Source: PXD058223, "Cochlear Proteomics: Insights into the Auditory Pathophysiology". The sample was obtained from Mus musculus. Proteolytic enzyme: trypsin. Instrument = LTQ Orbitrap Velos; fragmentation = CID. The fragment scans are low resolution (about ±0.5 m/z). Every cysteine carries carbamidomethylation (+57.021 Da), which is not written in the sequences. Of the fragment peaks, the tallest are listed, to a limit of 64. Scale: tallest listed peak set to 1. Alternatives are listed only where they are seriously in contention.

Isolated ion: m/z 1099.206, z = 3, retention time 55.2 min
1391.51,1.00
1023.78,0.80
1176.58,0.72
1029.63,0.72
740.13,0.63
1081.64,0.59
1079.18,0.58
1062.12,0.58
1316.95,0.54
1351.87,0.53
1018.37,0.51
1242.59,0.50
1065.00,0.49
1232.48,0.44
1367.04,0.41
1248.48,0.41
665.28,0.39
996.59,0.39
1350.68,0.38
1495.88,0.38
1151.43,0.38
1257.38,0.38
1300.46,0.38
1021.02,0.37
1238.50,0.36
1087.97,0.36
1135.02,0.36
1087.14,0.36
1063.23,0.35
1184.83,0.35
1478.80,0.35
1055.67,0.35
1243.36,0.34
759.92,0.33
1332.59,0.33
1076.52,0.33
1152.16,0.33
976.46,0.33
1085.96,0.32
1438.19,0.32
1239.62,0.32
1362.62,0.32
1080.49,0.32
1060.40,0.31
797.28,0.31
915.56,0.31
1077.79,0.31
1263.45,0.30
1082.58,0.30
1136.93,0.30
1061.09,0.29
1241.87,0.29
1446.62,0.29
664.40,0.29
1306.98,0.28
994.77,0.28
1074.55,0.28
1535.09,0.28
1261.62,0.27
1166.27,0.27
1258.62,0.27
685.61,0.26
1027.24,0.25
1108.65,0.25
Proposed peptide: ILCQGLKDSACQ(+0.98)LESLKLENCGITAANCK [possible, 50%] or ILCQGLKDSACQLESLKLEN(+0.98)CGITAANCK [unlikely, 25%] or none of these [unlikely, 25%]
The site of the modification is ambiguous.
Neutral mass: 3294.596 Da
Marked peaks (top candidate): 664.40 (y6); 1108.65 (y10); 1350.68 (y12); 1478.80 (y13); 1184.83 (y21 2+); 1241.87 (y22 2+); 1362.62 (y24 2+); 1391.51 (y25 2+); 1535.09 (y27 2+); 685.61 (b6); 1151.43 (b20 2+); 1316.95 (b23 2+); 1367.04 (b24 2+); 1438.19 (b26 2+); 1446.62 (y26-H2O 2+ or y26-NH3 2+)